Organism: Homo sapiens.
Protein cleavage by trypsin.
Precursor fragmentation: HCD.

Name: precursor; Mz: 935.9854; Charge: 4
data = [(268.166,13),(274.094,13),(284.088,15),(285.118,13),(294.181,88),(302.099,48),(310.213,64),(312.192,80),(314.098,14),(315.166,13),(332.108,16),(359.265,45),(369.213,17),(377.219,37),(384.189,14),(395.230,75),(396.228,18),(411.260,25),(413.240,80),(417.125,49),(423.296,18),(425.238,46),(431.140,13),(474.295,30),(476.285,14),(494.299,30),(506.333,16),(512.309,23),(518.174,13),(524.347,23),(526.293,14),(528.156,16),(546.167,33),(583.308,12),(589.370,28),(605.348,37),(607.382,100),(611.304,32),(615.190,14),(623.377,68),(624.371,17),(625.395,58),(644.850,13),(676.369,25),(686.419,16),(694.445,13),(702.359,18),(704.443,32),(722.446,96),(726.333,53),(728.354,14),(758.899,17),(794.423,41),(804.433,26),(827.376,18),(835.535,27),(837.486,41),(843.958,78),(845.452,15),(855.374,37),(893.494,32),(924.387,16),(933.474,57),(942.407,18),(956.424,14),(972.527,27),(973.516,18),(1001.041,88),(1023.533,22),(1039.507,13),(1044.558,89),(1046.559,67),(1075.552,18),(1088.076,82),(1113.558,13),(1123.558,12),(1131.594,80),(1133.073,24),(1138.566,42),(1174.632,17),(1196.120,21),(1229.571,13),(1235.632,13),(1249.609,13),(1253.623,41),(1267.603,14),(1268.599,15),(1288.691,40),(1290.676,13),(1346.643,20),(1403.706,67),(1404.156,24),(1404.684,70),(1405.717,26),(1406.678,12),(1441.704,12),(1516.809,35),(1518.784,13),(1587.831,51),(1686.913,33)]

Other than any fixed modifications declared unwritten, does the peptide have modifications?
Negative.

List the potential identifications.
VLPLTTPLVDGEDESSSGASVVAIDNKIEQAMDLVK
Posterior probability: 99%
Runners-up: none found

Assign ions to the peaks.
359.265: y3
474.295: y4
676.369: y6
804.433: y7
933.474: y8
1046.559: y9
1174.632: y10
1288.691: y11
644.850: y11^2+
1403.706: y12
702.359: y12^2+
1516.809: y13
758.899: y13^2+
1587.831: y14
794.423: y14^2+
1686.913: y15
843.958: y15^2+
893.494: y16^2+
972.527: y18^2+
1001.041: y19^2+
1044.558: y20^2+
1088.076: y21^2+
1131.594: y22^2+
1196.120: y23^2+
1253.623: y24^2+
1346.643: y26^2+
1404.156: y27^2+
1039.507: y30^3+
310.213: b3
423.296: b4
524.347: b5
625.395: b6
722.446: b7
835.535: b8
506.333: b5-H2O
607.382: b6-H2O
704.443: b7-H2O
284.088: int(DGE-H2O)
294.181: int(PLT-H2O)
302.099: int(DGE)
312.192: int(PLT)
314.098: int(DES-H2O)
315.166: int(GASV)
332.108: int(DES)
411.260: int(TPLV)
413.240: int(PLTT)
417.125: int(DGED)
425.238: int(PLVD)
431.140: int(GEDE)
611.304: int(PLVDGE)
623.377: int(PLTTPL)

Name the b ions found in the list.
b3, b4, b5, b6, b7 and b8.